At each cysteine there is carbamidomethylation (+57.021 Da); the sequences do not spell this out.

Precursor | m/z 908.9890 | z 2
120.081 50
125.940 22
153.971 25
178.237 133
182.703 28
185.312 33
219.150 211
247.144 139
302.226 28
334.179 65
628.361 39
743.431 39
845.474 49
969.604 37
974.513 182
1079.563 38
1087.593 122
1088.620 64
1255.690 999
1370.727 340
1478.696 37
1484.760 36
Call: VFSLDPALEDEVTLLR (90%)
Modifications: none | Theoretical neutral mass: 1815.9618 Da | Intensity explained: 79% | Protein: DNA polymerase epsilon catalytic subunit (LOC113505019, A0A7E5WSR5) | Organism: Trichoplusia ni | Order not fixed by the main ion series: V1-F2, P6-A7, D10-R16
Annotation: 120.081 immonium F, 219.150 a2, 247.144 b2, 334.179 b3, 845.474 y7, 974.513 y8, 1087.593 y9, 1255.690 y11, 1370.727 y12

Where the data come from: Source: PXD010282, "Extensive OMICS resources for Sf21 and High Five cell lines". Species in the dataset: Spodoptera frugiperda and Trichoplusia ni. The peptides result from digestion with trypsin. Note that fragments of known charge are reported as if singly charged.